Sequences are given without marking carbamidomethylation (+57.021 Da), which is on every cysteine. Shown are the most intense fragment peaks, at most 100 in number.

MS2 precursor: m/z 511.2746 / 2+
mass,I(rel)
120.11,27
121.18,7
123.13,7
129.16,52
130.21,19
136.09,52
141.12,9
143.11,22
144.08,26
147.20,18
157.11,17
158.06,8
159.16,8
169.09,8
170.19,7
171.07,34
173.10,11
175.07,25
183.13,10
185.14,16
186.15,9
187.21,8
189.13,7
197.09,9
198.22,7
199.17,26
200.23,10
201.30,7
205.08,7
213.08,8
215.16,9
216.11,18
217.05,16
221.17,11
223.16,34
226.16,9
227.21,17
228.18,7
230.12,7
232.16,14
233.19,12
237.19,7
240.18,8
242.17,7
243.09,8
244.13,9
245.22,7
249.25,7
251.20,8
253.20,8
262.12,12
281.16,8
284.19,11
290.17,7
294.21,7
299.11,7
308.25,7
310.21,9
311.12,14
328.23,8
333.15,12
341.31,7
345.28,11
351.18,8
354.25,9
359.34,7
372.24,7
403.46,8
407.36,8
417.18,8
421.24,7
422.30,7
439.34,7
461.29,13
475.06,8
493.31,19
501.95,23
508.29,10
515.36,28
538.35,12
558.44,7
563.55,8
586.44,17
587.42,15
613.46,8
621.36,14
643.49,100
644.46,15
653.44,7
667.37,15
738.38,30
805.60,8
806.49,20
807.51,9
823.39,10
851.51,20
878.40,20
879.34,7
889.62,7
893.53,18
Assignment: GASYGAGLGIR
Estimated confidence: near certain, 99%
Other contenders: n/a
Monoisotopic mass: 1020.5352 Da
Precursor error: -0.6 ppm
Backbone bonds with an ion: 7 of 10
Protein match: GTPase Obg (obg, P57469)
Measured neutral mass: 1020.535 Da
Stretches of unproven order: G1-A2, G7-L8, G9-I10
Fragment annotation:
129.16  b2
136.09  imm Y
157.11  y1-H2O
175.07  y1
216.11  b3
328.23  y3-NH3
345.28  y3
351.18  a4
515.36  y5
586.44  y6
643.49  y7
644.46  y7+i
806.49  y8
807.51  y8+i
893.53  y9

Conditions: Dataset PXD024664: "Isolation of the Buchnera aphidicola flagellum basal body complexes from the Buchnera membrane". The material is from Buchnera aphidicola str. APS (Acyrthosiphon pisum). Experimental condition: strain: APS (symbiont of Acyrthosiphon pisum); material: Buchnera cells isolated from pea aphids; host: Acyrthosiphon pisum line LSR1, 4th instar. Digestion: trypsin. Measurements were performed with Orbitrap Fusion as the instrument. MS2 resolution: low (0.5 m/z tolerance).